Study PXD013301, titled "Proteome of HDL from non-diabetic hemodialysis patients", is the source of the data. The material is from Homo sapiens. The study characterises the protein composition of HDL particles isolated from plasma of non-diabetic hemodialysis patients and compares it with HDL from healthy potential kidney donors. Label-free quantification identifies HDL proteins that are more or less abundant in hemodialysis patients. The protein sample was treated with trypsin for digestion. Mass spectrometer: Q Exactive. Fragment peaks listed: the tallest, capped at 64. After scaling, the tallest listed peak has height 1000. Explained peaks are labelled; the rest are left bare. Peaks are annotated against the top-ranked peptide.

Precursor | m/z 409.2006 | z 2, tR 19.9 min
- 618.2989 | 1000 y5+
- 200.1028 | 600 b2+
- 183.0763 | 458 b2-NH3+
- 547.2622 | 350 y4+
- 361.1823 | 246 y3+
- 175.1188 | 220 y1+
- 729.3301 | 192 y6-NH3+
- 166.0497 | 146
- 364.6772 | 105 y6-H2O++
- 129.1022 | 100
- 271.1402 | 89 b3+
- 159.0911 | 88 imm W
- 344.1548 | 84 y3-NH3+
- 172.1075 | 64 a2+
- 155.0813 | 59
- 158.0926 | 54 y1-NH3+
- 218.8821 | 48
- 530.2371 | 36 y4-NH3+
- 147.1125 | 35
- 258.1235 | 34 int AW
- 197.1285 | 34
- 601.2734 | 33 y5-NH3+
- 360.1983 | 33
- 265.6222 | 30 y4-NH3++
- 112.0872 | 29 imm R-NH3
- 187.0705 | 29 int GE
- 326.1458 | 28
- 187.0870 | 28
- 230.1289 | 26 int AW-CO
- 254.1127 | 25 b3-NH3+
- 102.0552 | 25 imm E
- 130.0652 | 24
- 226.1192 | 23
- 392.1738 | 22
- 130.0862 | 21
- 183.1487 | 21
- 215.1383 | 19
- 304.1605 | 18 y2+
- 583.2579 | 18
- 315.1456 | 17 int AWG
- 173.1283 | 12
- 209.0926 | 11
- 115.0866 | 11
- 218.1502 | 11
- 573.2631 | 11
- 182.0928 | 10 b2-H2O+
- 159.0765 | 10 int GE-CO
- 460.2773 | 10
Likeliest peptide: AQAWGER
Conf.: 99%
PTMs: none; Molecular formula: C35H52N12O11; Calculated monoisotopic mass: 816.3879 Da; Precursor error: -1.5 ppm; Matched intensity: 84%; Backbone bonds with an ion: 5 of 6; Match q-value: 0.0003; Source protein: Apolipoprotein E (APOE, P02649); Measured neutral mass: 816.387 Da; Order taken from the database: A1-Q2